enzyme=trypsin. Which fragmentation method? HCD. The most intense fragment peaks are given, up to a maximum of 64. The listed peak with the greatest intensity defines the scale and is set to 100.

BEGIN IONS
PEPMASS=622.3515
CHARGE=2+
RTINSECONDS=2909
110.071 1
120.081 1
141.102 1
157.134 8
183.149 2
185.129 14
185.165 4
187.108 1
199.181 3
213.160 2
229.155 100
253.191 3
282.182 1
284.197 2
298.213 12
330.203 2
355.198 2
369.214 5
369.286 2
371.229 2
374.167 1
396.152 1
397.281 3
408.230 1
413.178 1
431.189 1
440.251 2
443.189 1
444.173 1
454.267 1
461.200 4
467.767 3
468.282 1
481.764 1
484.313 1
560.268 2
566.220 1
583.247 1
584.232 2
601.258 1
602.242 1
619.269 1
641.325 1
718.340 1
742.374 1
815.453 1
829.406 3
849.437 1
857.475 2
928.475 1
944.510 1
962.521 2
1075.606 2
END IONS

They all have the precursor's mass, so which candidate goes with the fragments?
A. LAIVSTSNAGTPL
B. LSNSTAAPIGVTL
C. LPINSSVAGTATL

Answer A: LAIVSTSNAGTPL.

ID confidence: 99%
Fragment assignments: y2 229.16, y3 330.20, b2 185.13, b3 298.21, b4 397.28, b5 484.31, b9 857.48, y4-H2O 369.21, y5-H2O 440.25, y7-H2O 641.33, y8-H2O 742.37, y9-H2O 829.41, y10-H2O 928.48, a2 157.13, a4 369.29, internal-IV-CO 185.17, internal-VS 187.11, internal-IV 213.16, internal-AIV 284.20, internal-AIVS 371.23, internal-TSNA 374.17